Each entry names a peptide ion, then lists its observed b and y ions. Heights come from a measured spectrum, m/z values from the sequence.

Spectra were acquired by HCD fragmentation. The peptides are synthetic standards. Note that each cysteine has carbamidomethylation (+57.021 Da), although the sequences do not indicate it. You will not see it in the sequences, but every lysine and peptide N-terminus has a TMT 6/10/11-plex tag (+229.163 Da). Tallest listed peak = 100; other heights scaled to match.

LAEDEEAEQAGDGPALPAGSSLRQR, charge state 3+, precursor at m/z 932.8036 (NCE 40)
175.119  20 [y1]
286.685  1 [y4(2+)]
303.178  8 [y2]
330.201  1 [y5(2+)]
343.254  25 [b1]
373.717  1 [y6(2+)]
402.228  3 [y7(2+)]
414.291  16 [b2]
437.746  1 [y8(2+)]
459.279  1 [y3]
486.273  40 [y9(2+)]
542.815  11 [y10(2+)]
543.334  22 [b3]
572.363  1 [y4]
578.333  1 [y11(2+)]
626.860  9 [y12(2+)]
655.370  100 [y13(2+)]
658.361  53 [b4]
712.884  1 [y14(2+)]
741.395  3 [y15(2+)]
746.427  2 [y6]
776.913  3 [y16(2+)]
787.404  44 [b5]
803.448  4 [y7]
840.942  4 [y17(2+)]
874.485  5 [y8]
905.464  1 [y18(2+)]
916.446  65 [b6]
940.982  5 [y19(2+)]
971.538  48 [y9]
987.483  47 [b7]
1005.504  2 [y20(2+)]
1070.025  8 [y21(2+)]
1084.622  5 [y10]
1116.526  44 [b8]
1127.538  2 [y22(2+)]
1155.659  3 [y11]
1192.060  1 [y23(2+)]
1227.578  4 [y24(2+)]
1244.584  17 [b9]
1252.712  3 [y12]
1309.734  15 [y13]
1311.646  2 [b24(2+)]
1315.621  6 [b10]
1372.643  3 [b11]
1481.782  1 [y15]
1487.670  12 [b12]
1544.691  6 [b13]

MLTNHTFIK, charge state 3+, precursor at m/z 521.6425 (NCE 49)
361.211  96 [b1]
376.276  100 [y1]
413.726  6 [b5(2+)]
474.295  67 [b2]
489.360  52 [y2]
575.342  53 [b3]
636.428  29 [y3]
689.385  61 [b4]
737.476  10 [y4]
826.444  1 [b5]

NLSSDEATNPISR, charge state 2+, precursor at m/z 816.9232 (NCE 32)
175.119  48 [y1]
262.151  13 [y2]
344.213  89 [b1]
375.235  2 [y3]
457.297  56 [b2]
472.288  40 [y4]
544.329  29 [b3]
586.331  14 [y5]
631.361  11 [b4]
687.378  10 [y6]
746.388  100 [b5]
758.416  42 [y7]
875.431  40 [b6]
887.458  100 [y8]
946.468  26 [b7]
1002.485  12 [y9]
1047.516  21 [b8]
1089.517  23 [y10]
1161.558  54 [b9]
1176.549  54 [y11]
1258.611  2 [b10]
1289.633  31 [y12]
1371.695  6 [b11]
1458.727  12 [b12]

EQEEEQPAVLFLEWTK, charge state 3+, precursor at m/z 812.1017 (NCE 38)
376.276  66 [y1]
477.323  61 [y2]
616.314  18 [b3]
663.403  61 [y3]
745.357  34 [b4]
792.445  34 [y4]
874.399  26 [b5]
905.529  20 [y5]
1002.458  100 [b6]
1052.598  14 [y6]
1165.682  8 [y7]
1170.548  23 [b8]
1269.616  17 [b9]
1382.700  9 [b10]